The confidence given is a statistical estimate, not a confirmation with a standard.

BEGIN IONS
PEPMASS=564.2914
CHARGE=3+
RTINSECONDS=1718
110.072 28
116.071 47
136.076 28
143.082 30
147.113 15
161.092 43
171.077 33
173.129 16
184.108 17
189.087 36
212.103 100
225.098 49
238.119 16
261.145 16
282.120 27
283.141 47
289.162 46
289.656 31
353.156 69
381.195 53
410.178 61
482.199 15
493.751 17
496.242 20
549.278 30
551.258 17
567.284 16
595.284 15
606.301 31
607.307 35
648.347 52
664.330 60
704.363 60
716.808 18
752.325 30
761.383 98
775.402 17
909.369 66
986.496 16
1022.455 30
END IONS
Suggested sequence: SHQPVVPNAPPAYE[+57.0215]K
Posterior probability: 65%
Other possibilities: anything else (35%)
Observed mass: 1689.852 Da
Fragment annotation:
Imm-H: 110.072
Imm-Y: 136.076
y1: 147.113
b2: 225.098
internal PNA: 283.141
b3: 353.156
y6(2+): 381.195
y3: 496.242
b5: 549.278
y4: 567.284
b6: 648.347
y5: 664.330
y6: 761.383

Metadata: The study covers Homo sapiens and Mus musculus. Exosomes from conditioned media were isolated by sequential centrifugation and 100,000 xg ultracentrifugation; proteins were reduced, alkylated, and digested with LysC/trypsin, desalted on C18, and analysed by nano-LC-MS/MS on Q Exactive instruments. Protease for the digest: trypsin. The data were collected using HCD fragmentation.